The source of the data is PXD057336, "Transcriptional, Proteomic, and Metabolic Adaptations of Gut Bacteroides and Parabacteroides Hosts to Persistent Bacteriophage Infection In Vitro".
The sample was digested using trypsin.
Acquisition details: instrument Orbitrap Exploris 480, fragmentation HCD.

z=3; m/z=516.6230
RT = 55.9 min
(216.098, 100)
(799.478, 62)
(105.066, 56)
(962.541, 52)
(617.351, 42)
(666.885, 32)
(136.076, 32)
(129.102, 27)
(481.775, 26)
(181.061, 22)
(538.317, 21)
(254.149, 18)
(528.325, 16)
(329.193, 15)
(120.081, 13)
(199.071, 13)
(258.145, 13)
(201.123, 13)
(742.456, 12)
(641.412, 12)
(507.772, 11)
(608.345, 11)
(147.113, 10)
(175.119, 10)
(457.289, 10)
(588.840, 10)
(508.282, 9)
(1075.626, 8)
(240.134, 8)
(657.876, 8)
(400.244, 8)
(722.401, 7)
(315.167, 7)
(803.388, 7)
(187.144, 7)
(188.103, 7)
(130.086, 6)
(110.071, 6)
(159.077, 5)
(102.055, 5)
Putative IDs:
1. SQVGTLYGTLAKGPR [near certain]
Mods: none
Elemental formula: C68H114N20O21
Calculated mass: 1546.8467 Da
Precursor error: +0.3 ppm
Explained intensity: 72%
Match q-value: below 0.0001
Residues the ladder does not order: S1-Q2, G13-P14
Matched peaks: 175.119: y1 +R | 329.193: y3 +GP | 457.289: y4 +K | 528.325: y5 +A | 641.412: y6 +L | 742.456: y7 +T | 799.478: y8 +G | 400.244: y8^2 | 962.541: y9 +Y | 481.775: y9^2 | 1075.626: y10 +L | 538.317: y10^2 | 588.840: y11^2 +T | 617.351: y12^2 +G | 666.885: y13^2 +V | 216.098: b2 +SQ | 315.167: b3 +V | 608.345: y12-18^2 | 657.876: y13-18^2 | 722.401: y14-17^2 | 199.071: b2-17 | 188.103: a2 | 159.077: int. GT | 240.134: int. VGT-18 | 258.145: int. VGT | 136.076: immonium Y